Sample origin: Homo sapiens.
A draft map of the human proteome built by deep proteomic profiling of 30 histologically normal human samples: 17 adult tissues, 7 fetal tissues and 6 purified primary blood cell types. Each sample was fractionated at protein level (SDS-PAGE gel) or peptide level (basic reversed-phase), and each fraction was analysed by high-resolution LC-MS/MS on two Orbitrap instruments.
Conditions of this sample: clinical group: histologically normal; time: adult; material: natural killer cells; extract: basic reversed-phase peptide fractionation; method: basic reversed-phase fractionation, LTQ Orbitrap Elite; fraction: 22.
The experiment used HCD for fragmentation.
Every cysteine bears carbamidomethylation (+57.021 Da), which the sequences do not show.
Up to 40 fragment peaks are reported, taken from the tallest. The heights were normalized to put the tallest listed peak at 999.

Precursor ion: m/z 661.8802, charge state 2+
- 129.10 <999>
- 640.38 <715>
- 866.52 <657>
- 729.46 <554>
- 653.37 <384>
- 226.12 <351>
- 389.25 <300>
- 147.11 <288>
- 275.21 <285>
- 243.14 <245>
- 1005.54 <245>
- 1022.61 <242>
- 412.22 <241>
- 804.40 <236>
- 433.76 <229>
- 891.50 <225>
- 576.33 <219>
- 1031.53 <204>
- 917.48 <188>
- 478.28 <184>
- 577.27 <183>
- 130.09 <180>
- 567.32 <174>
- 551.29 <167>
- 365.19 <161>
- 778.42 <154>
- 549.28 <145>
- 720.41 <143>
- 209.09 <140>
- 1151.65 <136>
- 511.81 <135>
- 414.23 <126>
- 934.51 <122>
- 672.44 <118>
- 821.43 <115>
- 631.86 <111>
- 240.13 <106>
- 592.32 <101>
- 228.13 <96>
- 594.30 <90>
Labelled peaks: 129.10 [y1-H2O], 866.52 [y8], 729.46 [y7], 653.37 [precursor-NH3^2], 389.25 [y3], 147.11 [y1], 275.21 [y2], 243.14 [NK internal], 1022.61 [y10], 804.40 [b8-NH3], 433.76 [y8^2], 576.33 [y11^2], 1031.53 [b10-NH3], 917.48 [b9-NH3], 577.27 [b5-NH3], 130.09 [y1-NH3], 567.32 [y11-H2O^2], 365.19 [HGGL internal], 1151.65 [y11], 511.81 [y10^2], 934.51 [b9], 672.44 [y6], 821.43 [b8], 228.13 [IN internal], 594.30 [b5]
First choice: (carb)-KEGVHGGLINKK
Assignment confidence: 0.99
Runners-up: none
Formula: C57H99N19O17
Share of listed intensity explained: 67%
Bonds covered: 9 of 11
Taxon: Homo sapiens